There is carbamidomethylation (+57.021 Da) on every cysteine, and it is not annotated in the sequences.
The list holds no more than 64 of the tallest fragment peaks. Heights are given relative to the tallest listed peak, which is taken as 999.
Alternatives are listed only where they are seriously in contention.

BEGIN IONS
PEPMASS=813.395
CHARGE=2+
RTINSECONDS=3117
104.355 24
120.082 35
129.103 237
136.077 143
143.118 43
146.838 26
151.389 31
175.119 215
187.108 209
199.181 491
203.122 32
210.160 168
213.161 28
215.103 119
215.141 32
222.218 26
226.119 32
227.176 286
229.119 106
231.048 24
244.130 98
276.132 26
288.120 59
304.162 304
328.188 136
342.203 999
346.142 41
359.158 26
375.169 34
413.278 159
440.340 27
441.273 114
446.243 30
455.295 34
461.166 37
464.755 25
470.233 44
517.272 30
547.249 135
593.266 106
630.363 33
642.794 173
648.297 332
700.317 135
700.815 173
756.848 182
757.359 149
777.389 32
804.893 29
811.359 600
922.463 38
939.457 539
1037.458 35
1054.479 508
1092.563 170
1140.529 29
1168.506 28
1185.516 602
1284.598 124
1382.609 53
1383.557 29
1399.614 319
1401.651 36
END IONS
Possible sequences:
1) ILDVMDKYTNEER (99%)
Calculated mass: 1624.7767 Da
Matched intensity: 83%
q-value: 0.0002
Neutral mass: 1624.775 Da
Peaks accounted for: 175.119 = y1; 304.162 = y2; 547.249 = y4; 648.297 = y5; 811.359 = y6; 939.457 = y7; 470.233 = y7++; 1054.479 = y8; 1185.516 = y9; 593.266 = y9++; 1284.598 = y10; 642.794 = y10++; 1399.614 = y11; 700.317 = y11++; 756.848 = y12++; 227.176 = b2; 342.203 = b3; 441.273 = b4; 1037.458 = y8-NH3; 1168.506 = y9-NH3; 1382.609 = y11-NH3; 199.181 = a2; 413.278 = a4; 804.893 = prec-NH3++; 187.108 = internal DV-CO; 215.103 = internal DV; 229.119 = internal LD; 244.130 = internal DK; 328.188 = internal LDV; 346.142 = internal DVM; 375.169 = internal MDK; 136.077 = Imm-Y; 700.815 = y11++ iso1

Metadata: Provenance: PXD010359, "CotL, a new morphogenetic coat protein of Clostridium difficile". Derived from Clostridioides difficile 630. Experimental condition: strain: 630; material: spores; extract: total spore proteins, urea 8 M. Enzyme used for proteolysis: trypsin. Instrument used: Q Exactive HF. Fragmentation used: HCD.